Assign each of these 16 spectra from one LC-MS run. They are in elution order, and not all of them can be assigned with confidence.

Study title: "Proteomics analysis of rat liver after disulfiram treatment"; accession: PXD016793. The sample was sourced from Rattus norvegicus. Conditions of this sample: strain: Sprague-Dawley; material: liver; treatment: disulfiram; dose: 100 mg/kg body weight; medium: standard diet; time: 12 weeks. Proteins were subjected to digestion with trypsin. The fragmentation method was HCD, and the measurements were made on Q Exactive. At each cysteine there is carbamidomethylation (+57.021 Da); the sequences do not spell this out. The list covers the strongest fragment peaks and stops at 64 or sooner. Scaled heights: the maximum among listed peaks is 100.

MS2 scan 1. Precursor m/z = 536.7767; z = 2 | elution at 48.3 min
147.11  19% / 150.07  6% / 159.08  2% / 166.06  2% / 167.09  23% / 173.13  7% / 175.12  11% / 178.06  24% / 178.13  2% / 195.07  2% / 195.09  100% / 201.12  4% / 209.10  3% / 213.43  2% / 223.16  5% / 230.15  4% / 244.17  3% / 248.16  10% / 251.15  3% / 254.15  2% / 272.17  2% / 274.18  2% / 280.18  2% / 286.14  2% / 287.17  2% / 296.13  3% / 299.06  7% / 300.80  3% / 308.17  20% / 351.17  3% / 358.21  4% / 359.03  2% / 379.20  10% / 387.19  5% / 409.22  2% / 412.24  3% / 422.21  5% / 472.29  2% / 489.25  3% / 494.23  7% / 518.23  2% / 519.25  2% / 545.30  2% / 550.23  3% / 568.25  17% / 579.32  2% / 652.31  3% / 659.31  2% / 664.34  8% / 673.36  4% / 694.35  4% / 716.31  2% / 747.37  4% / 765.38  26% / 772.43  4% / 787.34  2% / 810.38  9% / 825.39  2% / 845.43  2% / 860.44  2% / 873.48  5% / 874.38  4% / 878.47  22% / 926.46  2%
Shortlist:
- GHITGIDMTK [99%]
Elemental formula: C45H77N13O15S | Explained intensity: 62% | Backbone bonds with an ion: 7 of 9 | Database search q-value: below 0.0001 | Residues the ladder does not order: G1-H2, G5-I6
Peaks accounted for:
- y1, 147.11
- int. TG, 159.08
- a2, 167.09
- b2, 195.09
- int. HI-CO, 223.16
- y2-H2O, 230.15
- y2, 248.16
- int. HI, 251.15
- a3, 280.18
- int. GID, 286.14
- b3, 308.17
- y3, 379.20
- int. TGID, 387.19
- b4, 409.22
- y4, 494.23
- b6, 579.32
- y6, 664.34
- b7, 694.35
- y7-H2O, 747.37
- y7, 765.38
- b8, 825.39
- y8, 878.47

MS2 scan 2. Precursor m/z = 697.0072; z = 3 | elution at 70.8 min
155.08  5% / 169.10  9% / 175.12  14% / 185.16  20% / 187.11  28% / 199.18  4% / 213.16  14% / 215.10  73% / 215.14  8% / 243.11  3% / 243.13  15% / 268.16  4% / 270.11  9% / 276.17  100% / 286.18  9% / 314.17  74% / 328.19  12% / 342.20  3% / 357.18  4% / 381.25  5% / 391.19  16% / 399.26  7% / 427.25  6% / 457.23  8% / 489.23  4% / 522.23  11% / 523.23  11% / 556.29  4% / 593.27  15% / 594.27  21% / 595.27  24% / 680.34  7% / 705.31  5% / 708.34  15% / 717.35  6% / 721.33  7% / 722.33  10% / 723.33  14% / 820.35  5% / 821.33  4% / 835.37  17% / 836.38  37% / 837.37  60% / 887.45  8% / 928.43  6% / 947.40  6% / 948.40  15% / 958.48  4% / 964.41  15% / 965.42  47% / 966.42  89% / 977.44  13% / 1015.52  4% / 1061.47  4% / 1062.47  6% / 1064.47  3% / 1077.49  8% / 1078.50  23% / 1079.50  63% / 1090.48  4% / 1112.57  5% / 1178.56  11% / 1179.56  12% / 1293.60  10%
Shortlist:
- HREEGVPGDPGAGLEDNLAR [90%]
Elemental formula: C86H137N29O32 | Explained intensity: 8% | Backbone bonds with an ion: 7 of 19 | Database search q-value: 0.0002 | Residues the ladder does not order: H1-V6, P7-D9, G13-L14, E15-A19
Peaks accounted for:
- y1, 175.12
- b9²⁺, 489.23
- b12-NH3²⁺, 593.27
- b6, 708.34
- y6, 717.35
- y8, 887.45
- y9, 958.48
- b9, 977.44
- y10, 1015.52
- y11, 1112.57
Probably co-isolated: VDVLENQAMDTR/2 at m/z 695.84, with b2 215.10, y2 276.17, b3 314.17, y3 391.19, b4 427.25, y4 522.23, b5 556.29, y6 721.33, y7 835.37, y8 964.41, y9 1077.49

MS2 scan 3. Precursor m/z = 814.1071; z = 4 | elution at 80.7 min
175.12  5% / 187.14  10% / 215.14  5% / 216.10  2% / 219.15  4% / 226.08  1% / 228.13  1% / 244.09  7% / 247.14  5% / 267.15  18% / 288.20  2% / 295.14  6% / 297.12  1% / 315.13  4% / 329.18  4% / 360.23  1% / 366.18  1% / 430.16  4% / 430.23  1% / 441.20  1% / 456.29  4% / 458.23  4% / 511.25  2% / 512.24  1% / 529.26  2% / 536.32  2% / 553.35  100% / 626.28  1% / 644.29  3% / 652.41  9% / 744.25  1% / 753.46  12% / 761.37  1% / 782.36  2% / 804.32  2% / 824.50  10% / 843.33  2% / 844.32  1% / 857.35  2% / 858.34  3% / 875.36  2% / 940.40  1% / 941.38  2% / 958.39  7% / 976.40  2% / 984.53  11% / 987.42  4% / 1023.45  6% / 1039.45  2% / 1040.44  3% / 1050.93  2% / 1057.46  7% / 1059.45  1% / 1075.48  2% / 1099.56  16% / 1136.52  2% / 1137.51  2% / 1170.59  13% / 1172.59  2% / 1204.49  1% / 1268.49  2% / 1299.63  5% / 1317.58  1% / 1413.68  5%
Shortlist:
- FFASSIQHHVSDCTEM(ox)SHLGCMHYTVR [55%]
- anything else [45%]
Peaks accounted for:
- y1, 175.12
- a2, 267.15
- b2, 295.14
- y5-H2O²⁺, 329.18
- b3, 366.18
- y15-H2O²⁺, 940.40
- y8, 1023.45
- b18-NH3²⁺, 1050.93
- b18²⁺, 1059.45
- y9, 1136.52
Probably co-isolated: TLNEADCATVPPAIR/2 at m/z 814.41, with b2 215.14, y2 288.20, y4 456.29, b4 458.23, b5 529.26, y5 553.35, b6 644.29, y6 652.41, y7 753.46, b7 804.32, y8 824.50, b8 875.36, b9 976.40, y9 984.53, b10 1075.48, y10 1099.56, y11 1170.59, y12 1299.63, y13 1413.68

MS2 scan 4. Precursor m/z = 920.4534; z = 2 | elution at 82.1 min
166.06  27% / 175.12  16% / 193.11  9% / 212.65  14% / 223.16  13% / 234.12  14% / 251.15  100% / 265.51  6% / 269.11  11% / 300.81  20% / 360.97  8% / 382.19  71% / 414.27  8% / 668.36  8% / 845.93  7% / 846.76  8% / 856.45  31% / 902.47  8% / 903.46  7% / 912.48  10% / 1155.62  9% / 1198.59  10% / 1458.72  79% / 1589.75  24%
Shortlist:
- IHMPYTNAMIHEVQR [90%]
Elemental formula: C80H126N24O22S2 | Explained intensity: 66% | Backbone bonds with an ion: 6 of 14 | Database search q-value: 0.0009 | Residues the ladder does not order: I1-H2, P4-Y5, T6-A8, M9-I10, H11-Q14
Peaks accounted for:
- y1, 175.12
- a2, 223.16
- b2, 251.15
- int. HM, 269.11
- b3, 382.19
- y5, 668.36
- y7, 912.48
- y10, 1198.59
- y12, 1458.72
- y13, 1589.75

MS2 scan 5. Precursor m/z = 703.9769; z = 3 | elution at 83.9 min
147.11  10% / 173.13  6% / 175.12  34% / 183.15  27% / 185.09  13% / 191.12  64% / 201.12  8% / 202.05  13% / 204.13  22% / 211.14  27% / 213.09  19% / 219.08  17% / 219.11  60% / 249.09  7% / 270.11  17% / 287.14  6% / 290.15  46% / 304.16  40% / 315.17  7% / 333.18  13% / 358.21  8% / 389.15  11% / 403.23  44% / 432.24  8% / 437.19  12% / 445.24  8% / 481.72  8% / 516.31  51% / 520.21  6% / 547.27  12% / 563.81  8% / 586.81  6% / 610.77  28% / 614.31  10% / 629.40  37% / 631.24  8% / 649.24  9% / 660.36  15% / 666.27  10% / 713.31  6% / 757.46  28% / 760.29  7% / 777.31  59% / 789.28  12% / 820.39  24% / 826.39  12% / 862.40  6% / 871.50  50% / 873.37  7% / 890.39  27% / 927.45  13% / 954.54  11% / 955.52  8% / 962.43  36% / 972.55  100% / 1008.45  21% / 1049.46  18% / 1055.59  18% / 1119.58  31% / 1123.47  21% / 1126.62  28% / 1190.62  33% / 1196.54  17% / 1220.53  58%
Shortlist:
- M(ox)EKDEQIPDGMCIDVEGK [99%]
Elemental formula: C85H140N22O34S3 | Explained intensity: 32% | Backbone bonds with an ion: 13 of 17 | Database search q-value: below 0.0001 | Residues the ladder does not order: M1-D4, G10-M11
Peaks accounted for:
- y1, 147.11
- y2, 204.13
- b2-CH4SO, 213.09
- a2, 249.09
- int. PDG, 270.11
- y3-H2O, 315.17
- y3, 333.18
- b6²⁺, 389.15
- y4, 432.24
- b7-NH3²⁺, 437.19
- b4, 520.21
- y5, 547.27
- y11²⁺, 610.77
- b5-H2O, 631.24
- b5, 649.24
- y6, 660.36
- b6-CH4SO, 713.31
- b6-NH3, 760.29
- b6, 777.31
- y7, 820.39
- b7-CH4SO, 826.39
- b7-NH3, 873.37
- b7, 890.39
- y9, 1008.45
- y10, 1123.47
- y11, 1220.53
Probably co-isolated: AFAM(ox)TNQILVER/2 at m/z 704.87, with y1 175.12, b2 219.11, b3 290.15, y2 304.16, y3 403.23, y4 516.31, y5 629.40, y6 757.46, y7 871.50, y8 972.55, y9 1119.58, y10 1190.62

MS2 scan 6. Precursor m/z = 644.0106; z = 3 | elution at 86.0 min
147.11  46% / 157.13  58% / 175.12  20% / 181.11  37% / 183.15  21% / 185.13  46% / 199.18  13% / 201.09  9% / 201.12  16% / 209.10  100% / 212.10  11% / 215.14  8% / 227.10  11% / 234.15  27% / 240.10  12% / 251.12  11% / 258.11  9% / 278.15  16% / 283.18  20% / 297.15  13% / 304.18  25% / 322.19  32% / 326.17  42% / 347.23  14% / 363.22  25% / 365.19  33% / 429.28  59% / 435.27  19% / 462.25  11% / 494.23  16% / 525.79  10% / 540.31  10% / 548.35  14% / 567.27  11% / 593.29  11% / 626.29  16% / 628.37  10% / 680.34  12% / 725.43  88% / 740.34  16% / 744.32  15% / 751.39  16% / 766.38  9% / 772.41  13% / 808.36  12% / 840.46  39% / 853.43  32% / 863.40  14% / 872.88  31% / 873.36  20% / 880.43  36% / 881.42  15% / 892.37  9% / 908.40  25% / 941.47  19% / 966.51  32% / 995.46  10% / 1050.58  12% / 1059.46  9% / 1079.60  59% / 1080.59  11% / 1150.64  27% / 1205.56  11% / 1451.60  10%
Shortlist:
- NPFAHLAEPLDPAQPGKK [99%]
Elemental formula: C88H136N24O25 | Explained intensity: 32% | Backbone bonds with an ion: 10 of 17 | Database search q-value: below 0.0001 | Residues the ladder does not order: N1-P2, F3-H5, P9-L10, A13-Q14, P15-K17
Peaks accounted for:
- y1, 147.11
- b2, 212.10
- int. PGK, 283.18
- int. PAQ, 297.15
- int. PLD, 326.17
- y7²⁺, 363.22
- y4, 429.28
- y10²⁺, 525.79
- y5-NH3, 540.31
- b5, 567.27
- y6, 628.37
- b6, 680.34
- y7, 725.43
- b7, 751.39
- y8, 840.46
- b8-NH3, 863.40
- b8, 880.43
- y10, 1050.58
Probably co-isolated: HALIIYDDLSK/2 at m/z 644.35, with b2 209.10, y2 234.15, b3 322.19, y3 347.23, b4 435.27, b5 548.35, y6 740.34, y7 853.43, b8 941.47, y8 966.51, y9 1079.60, y10 1150.64

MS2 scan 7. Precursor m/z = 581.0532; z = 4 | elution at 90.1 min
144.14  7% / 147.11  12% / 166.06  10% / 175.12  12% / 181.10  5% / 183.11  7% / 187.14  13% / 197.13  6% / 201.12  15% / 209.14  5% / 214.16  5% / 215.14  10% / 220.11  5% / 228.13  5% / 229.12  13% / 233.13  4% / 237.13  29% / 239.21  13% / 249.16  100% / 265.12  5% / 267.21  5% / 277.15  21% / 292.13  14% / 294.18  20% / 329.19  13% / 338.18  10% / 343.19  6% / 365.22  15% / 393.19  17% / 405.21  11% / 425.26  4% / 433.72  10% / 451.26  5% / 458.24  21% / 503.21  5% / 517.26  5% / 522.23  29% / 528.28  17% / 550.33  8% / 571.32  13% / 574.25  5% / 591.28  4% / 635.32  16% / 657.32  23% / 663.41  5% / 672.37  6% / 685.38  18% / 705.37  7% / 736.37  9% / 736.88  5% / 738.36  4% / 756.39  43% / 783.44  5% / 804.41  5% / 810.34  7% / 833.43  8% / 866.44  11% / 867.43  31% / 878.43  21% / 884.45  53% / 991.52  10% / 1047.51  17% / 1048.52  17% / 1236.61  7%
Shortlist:
- VHTIVISVQHNEDITLEAM(ox)R [99%]
Elemental formula: C99H165N29O33S | Explained intensity: 25% | Backbone bonds with an ion: 12 of 19 | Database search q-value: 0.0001 | Residues the ladder does not order: V1-H2, S7-V8, Q9-D13, A18-M19
Peaks accounted for:
- y1, 175.12
- a2, 209.14
- b2, 237.13
- y3-CH4SO, 329.19
- b3, 338.18
- y3, 393.19
- b8²⁺, 425.26
- b4, 451.26
- y4-CH4SO, 458.24
- y4, 522.23
- b5, 550.33
- y5-CH4SO, 571.32
- y5, 635.32
- b6, 663.41
- y6-CH4SO, 672.37
- y6, 736.37
- b13²⁺, 736.88
- b18-H2O²⁺, 991.52

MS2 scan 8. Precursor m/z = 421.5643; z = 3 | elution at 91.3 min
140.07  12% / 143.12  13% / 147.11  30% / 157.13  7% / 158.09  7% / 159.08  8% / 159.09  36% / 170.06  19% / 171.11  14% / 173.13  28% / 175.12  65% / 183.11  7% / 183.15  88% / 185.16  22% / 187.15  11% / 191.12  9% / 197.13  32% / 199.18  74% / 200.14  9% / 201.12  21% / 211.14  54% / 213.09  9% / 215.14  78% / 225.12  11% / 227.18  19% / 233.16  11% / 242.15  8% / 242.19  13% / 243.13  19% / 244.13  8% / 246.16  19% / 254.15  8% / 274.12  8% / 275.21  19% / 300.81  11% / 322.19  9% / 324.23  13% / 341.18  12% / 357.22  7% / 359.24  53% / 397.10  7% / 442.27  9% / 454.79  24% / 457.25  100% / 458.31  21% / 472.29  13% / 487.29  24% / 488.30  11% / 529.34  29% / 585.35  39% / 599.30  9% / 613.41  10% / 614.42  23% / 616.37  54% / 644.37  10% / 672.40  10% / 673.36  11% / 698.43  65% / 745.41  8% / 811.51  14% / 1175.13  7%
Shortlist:
- VLSSMTDAVLAR [99%]
Elemental formula: C53H95N15O18S | Explained intensity: 17% | Backbone bonds with an ion: 7 of 11 | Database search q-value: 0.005 | Residues the ladder does not order: V1-M5
Peaks accounted for:
- y1-NH3, 158.09
- y1, 175.12
- a2, 185.16
- y2, 246.16
- y3, 359.24
- y4, 458.31
- y5, 529.34
- y6, 644.37
- y7, 745.41

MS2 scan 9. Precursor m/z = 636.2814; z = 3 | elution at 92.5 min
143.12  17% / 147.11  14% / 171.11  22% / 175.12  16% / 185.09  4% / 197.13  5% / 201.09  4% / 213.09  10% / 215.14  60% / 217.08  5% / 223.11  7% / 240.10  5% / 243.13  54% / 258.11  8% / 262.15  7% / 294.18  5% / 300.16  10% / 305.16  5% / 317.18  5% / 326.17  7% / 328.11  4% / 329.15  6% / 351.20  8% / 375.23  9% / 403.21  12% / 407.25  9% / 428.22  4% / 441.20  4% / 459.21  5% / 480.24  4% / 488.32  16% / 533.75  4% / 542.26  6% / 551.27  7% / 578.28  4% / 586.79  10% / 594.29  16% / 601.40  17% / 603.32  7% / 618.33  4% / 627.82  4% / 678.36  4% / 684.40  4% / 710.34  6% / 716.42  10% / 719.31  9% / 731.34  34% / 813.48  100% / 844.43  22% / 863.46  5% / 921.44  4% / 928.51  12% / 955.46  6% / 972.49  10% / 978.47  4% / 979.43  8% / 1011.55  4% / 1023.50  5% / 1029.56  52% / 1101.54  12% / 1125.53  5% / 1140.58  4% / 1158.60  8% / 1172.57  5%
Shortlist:
- MSPPLEASDPYSNDPMR [90%]
Elemental formula: C80H123N21O29S2 | Explained intensity: 6% | Backbone bonds with an ion: 4 of 16 | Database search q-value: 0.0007 | Residues the ladder does not order: M1-D9, P10-Y11, S12-D14, P15-M16
Peaks accounted for:
- y1, 175.12
- y3, 403.21
- y6, 719.31
- y8, 979.43
Probably co-isolated: LETDPDIIISR/2 at m/z 636.35, with b2 243.13, y2 262.15, y3 375.23, b4 459.21, y4 488.32, y5 601.40, y7 813.48, y8 928.51, y9 1029.56, y10 1158.60

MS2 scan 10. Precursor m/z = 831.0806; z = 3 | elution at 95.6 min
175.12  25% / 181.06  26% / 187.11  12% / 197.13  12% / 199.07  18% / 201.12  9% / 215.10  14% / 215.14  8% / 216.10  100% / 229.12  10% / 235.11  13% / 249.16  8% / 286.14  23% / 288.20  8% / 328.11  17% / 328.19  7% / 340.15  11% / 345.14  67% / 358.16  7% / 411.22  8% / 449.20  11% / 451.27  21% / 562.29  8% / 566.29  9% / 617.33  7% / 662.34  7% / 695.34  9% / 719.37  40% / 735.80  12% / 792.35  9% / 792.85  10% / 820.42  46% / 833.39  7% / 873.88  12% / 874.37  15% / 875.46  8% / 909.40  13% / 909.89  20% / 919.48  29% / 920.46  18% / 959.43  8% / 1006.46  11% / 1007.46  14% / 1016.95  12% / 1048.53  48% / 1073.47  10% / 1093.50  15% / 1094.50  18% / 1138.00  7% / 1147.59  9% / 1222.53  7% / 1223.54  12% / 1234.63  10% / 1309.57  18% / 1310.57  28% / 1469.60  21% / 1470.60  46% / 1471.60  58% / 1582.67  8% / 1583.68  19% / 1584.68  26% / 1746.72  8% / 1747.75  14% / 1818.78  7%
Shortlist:
- ALKPPCDLSM(ox)QSVEVTGTTEGVR [90%]
Elemental formula: C103H175N29O38S2 | Explained intensity: 20% | Backbone bonds with an ion: 8 of 22 | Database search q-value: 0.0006 | Residues the ladder does not order: A1-Q11, T18-V22
Peaks accounted for:
- y1, 175.12
- b4-NH3²⁺, 197.13
- y6, 662.34
- y7, 719.37
- y8, 820.42
- y9, 919.48
- y10, 1048.53
- y11, 1147.59
- y12, 1234.63
Probably co-isolated: SQEIDVAYICSESSSHEDYIR/3 at m/z 830.04, with b2 216.10, y2 288.20, b3 345.14, y3 451.27, y4 566.29, y5 695.34, y8 1006.46, y9 1093.50, y10 1222.53, y11 1309.57, y12 1469.60, y13 1582.67

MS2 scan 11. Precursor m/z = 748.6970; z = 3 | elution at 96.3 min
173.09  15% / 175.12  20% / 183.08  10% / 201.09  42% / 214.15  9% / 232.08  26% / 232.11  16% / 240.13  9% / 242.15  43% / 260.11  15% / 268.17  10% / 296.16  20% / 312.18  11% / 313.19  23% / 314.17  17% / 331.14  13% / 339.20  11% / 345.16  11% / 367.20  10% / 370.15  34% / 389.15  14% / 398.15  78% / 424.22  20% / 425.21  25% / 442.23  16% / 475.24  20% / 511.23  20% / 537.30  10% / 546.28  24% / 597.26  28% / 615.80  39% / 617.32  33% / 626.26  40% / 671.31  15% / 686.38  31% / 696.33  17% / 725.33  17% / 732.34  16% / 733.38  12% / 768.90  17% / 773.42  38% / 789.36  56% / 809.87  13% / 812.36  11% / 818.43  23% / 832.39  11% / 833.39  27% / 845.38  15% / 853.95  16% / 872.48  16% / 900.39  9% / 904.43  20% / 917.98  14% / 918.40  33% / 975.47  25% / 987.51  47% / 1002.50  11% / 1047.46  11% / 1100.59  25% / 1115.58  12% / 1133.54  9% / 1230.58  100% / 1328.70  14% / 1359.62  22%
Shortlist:
- EALQLACVEPSAAAHVGDSYR [99%]
Elemental formula: C95H150N28O33S | Explained intensity: 41% | Backbone bonds with an ion: 15 of 20 | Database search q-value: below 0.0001 | Residues the ladder does not order: E1-A2, C7-V8, S11-A12, G17-D18, S19-Y20
Peaks accounted for:
- a2, 173.09
- y1, 175.12
- b2-H2O, 183.08
- b2, 201.09
- b3-H2O, 296.16
- int. ALQ, 313.19
- b3, 314.17
- int. ACV, 331.14
- int. LAC, 345.16
- int. CVE, 389.15
- b4-H2O, 424.22
- y3, 425.21
- b4, 442.23
- b5-H2O, 537.30
- y5, 597.26
- y12²⁺, 615.80
- y13-H2O²⁺, 671.31
- y6, 696.33
- y15²⁺, 809.87
- y7, 833.39
- y16²⁺, 845.38
- y8, 904.43
- y9, 975.47
- y11, 1133.54
- y12, 1230.58
- y13, 1359.62

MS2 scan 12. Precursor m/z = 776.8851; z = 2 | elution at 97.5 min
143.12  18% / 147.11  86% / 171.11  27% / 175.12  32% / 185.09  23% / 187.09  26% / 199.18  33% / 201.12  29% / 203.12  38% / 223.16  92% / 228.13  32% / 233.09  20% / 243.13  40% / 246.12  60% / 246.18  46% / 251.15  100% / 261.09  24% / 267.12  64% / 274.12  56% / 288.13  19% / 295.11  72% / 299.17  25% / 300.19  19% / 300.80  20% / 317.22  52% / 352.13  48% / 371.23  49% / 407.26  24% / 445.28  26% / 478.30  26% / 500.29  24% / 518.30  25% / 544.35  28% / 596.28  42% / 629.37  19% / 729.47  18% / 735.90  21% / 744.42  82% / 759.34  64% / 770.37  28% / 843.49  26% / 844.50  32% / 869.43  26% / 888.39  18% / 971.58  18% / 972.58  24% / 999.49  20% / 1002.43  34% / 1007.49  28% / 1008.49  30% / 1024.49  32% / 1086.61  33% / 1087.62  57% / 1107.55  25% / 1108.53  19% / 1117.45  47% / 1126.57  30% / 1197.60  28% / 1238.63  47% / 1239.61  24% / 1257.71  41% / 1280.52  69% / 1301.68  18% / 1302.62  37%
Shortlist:
- HLGVM(ox)AGDIYSAFR [60%]
- anything else [40%]
Peaks accounted for:
- y1, 175.12
- a2, 223.16
- b2, 251.15
- y9, 999.49
- y12, 1302.62

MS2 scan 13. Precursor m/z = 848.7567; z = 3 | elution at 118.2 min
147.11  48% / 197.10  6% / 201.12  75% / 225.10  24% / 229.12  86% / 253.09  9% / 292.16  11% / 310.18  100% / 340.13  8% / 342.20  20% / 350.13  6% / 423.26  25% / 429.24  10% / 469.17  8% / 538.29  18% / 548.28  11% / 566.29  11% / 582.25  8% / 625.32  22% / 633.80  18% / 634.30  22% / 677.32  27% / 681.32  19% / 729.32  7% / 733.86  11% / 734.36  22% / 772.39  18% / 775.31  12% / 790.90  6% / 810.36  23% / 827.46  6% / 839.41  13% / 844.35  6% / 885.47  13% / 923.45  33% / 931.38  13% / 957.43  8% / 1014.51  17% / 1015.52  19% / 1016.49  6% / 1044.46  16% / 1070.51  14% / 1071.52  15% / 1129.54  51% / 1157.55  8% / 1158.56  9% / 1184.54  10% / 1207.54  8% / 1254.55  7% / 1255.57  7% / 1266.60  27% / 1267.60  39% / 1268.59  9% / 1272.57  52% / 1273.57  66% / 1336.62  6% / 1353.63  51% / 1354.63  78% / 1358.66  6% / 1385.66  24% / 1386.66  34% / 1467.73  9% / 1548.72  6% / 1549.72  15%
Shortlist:
- ISALQSAGVIVSM(ox)SPAQLGTCM(ox)YK [90%]
Elemental formula: C108H182N28O36S3 | Explained intensity: 21% | Backbone bonds with an ion: 7 of 23 | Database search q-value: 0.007 | Residues the ladder does not order: I1-S2, A3-Q5, S6-V9, I10-S14, P15-L18, G19-M22
Peaks accounted for:
- y1, 147.11
- b2, 201.12
- y2-H2O, 292.16
- y2, 310.18
- y6, 775.31
- b9, 827.46
- y19²⁺, 1016.49
- y20-H2O²⁺, 1071.52
- y10, 1184.54
- y11-NH3, 1254.55
Probably co-isolated: DLISHDELFSDIYK/2 at m/z 847.92, with b2 229.12, b3 342.20, y3 423.26, b4 429.24, b5 566.29, y5 625.32, b6 681.32, y6 772.39, b7 810.36, y7 885.47, b8 923.45, y8 1014.51, b9 1070.51, y9 1129.54, b10 1157.55, y10 1266.60, b11 1272.57, y11 1353.63, b12 1385.66, b13 1548.72

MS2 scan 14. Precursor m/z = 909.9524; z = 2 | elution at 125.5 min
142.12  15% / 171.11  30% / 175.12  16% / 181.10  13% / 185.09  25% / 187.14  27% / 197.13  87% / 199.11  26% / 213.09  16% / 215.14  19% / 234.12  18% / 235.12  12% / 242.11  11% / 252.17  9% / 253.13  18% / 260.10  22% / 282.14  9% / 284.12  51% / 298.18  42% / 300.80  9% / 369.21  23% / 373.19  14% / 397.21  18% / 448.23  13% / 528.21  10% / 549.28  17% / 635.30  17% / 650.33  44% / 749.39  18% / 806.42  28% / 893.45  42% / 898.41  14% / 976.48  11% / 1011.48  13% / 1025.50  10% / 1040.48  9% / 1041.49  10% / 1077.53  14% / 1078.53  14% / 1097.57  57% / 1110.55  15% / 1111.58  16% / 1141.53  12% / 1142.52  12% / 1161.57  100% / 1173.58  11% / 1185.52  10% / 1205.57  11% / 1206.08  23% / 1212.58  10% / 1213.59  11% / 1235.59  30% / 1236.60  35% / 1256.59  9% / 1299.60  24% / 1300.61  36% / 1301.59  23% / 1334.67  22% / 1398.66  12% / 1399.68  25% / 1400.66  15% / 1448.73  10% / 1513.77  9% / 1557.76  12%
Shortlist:
- NFPDAIPLM(ox)GEQALMR [65%]
- NFPDAIPLMGEQALM(ox)R [20%]
The doubt is over which residue is modified.
Peaks accounted for, taking the likeliest candidate:
- y1, 175.12
- a2, 234.12
- b5-NH3, 528.21
- y10-CH4SO, 1097.57
- y10, 1161.57
- b13, 1400.66
- b14, 1513.77
- y14, 1557.76
Probably co-isolated: LTTPTYGDLNHLVSATM(ox)SGVTTCLR/3 at m/z 908.78, with b2 215.14, y3 448.23, y4 549.28, y5 650.33, y6 749.39, y7 806.42, y8 893.45, y9 1040.48, y10 1141.53, y11 1212.58, b11 1213.59, y12 1299.60

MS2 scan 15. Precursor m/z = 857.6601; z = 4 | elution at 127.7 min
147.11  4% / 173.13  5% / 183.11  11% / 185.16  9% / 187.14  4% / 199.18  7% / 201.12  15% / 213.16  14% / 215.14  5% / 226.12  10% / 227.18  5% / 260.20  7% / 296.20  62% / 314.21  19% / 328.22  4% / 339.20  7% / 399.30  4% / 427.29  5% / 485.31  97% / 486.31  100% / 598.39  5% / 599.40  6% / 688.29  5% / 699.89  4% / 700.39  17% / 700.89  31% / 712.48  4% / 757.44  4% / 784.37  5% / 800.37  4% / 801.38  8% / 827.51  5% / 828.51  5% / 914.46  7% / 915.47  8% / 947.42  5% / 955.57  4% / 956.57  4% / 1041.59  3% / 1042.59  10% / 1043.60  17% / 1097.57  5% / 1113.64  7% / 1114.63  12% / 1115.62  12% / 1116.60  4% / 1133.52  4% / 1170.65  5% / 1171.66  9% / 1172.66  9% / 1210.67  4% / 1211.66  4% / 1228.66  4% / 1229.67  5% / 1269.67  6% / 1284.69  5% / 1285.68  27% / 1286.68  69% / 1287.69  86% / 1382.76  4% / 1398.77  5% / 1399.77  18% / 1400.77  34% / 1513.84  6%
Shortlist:
- LVLPGGIDTHTHMQFPFMGSQSVDDFHQGTK [60%]
- anything else [40%]
Peaks accounted for:
- y1, 147.11
- a2, 185.16
- b2, 213.16
- y8, 947.42
- y10, 1133.52

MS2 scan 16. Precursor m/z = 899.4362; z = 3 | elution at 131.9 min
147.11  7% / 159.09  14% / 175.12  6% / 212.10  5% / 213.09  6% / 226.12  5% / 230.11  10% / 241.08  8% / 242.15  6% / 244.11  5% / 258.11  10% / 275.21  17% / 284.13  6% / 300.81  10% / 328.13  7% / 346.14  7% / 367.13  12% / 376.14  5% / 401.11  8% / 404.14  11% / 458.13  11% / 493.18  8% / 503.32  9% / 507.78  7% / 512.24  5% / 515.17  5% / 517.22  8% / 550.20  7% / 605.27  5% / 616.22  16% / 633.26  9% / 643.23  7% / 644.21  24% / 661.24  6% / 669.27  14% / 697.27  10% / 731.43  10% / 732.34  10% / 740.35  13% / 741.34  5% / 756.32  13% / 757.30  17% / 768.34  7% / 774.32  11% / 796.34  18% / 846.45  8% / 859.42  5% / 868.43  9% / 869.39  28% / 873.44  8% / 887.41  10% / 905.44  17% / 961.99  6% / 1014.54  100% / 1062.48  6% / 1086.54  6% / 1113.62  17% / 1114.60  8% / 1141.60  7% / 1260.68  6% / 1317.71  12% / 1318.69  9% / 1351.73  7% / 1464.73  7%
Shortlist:
- QECGWLLPTM(ox)M(ox)GFVPADVELDKK [90%]
Elemental formula: C119H186N28O37S3 | Explained intensity: 70% | Backbone bonds with an ion: 14 of 22 | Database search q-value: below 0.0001 | Residues the ladder does not order: Q1-E2, C3-W5, P8-M10, P15-A16, V18-E19, L20-D21
Peaks accounted for:
- y1, 147.11
- imm. W, 159.09
- a2, 230.11
- b2-NH3, 241.08
- int. GW, 244.11
- b2, 258.11
- y2, 275.21
- int. PAD, 284.13
- int. PTM(ox)-H2O, 328.13
- int. PTM(ox), 346.14
- b3-NH3, 401.11
- int. CGW, 404.14
- b4-NH3, 458.13
- int. PTM(ox)M(ox), 493.18
- y4, 503.32
- y9²⁺, 507.78
- int. PADVE, 512.24
- int. CGWL, 517.22
- int. PTM(ox)M(ox)G, 550.20
- b5-H2O, 643.23
- b5-NH3, 644.21
- b5, 661.24
- int. PTM(ox)M(ox)GF, 697.27
- y6, 731.43
- b6-H2O, 756.32
- b6-NH3, 757.30
- b6, 774.32
- y7, 846.45
- a7, 859.42
- b7-H2O, 869.39
- y16-CH4SO²⁺, 873.44
- b7, 887.41
- y16²⁺, 905.44
- y17²⁺, 961.99
- y9, 1014.54
- y10, 1113.62
- y11, 1260.68
- y12, 1317.71
- y13, 1464.73